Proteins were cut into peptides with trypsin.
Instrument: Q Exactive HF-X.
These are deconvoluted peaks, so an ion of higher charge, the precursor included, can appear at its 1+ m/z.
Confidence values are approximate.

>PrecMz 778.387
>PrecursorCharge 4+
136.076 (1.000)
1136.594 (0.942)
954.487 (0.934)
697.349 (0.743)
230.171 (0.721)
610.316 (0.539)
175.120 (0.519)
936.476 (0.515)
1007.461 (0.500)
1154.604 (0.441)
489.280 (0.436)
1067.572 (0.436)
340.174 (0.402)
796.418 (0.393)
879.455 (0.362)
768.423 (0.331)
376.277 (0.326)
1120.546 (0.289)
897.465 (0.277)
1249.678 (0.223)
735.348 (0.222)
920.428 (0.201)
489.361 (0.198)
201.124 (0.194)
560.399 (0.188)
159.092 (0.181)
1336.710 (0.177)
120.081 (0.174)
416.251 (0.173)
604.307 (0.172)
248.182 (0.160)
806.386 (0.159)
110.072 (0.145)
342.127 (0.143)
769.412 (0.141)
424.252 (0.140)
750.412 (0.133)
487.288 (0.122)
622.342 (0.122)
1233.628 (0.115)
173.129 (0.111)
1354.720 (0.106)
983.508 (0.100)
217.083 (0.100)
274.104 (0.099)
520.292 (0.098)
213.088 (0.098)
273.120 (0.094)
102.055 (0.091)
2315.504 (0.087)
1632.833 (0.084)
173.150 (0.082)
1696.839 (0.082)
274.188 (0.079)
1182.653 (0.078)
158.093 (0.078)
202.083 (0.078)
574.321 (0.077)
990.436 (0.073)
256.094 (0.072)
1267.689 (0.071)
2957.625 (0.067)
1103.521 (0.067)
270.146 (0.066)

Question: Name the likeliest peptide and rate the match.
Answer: [+229.1629]-GHADSVTGLSLSSEGSYLLSNAMDNTVR 0.99

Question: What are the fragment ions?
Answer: E immonium = 102.055, H immonium = 110.072, Y immonium = 136.076, y1-NH3 = 158.093, VT-CO internal = 173.129, y1 = 175.120, VT internal = 201.124, SN internal = 202.083, SE internal = 217.083, intact tag = 230.171, ADS-H2O internal = 256.094, SNA internal = 273.120, ADS internal = 274.104, y2 = 274.188, b5-H2O^2 = 340.174, b2 = 424.252, y4 = 489.280, y5 = 604.307, b4 = 610.316, b5 = 697.349, y6 = 735.348, a6 = 768.423, b6 = 796.418, y7 = 806.386, b7-H2O = 879.455, b7 = 897.465, y8 = 920.428, b8-H2O = 936.476, b8 = 954.487, y9-NH3 = 990.436, y9 = 1007.461, b9 = 1067.572, y10-NH3 = 1103.521, y10 = 1120.546, b10-H2O = 1136.594, b10 = 1154.604, y11 = 1233.628, b11-H2O = 1249.678, b11 = 1267.689, b12-H2O = 1336.710, b12 = 1354.720, b16-H2O = 1696.839

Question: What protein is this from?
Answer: U5 small nuclear ribonucleoprotein 40 kDa protein (SNRNP40, Q96DI7), residues 233 to 260.

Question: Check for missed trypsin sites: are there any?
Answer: None were missed.

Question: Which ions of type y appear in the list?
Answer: y1, y2, y4, y5, y6, y7, y8, y9, y10 and y11.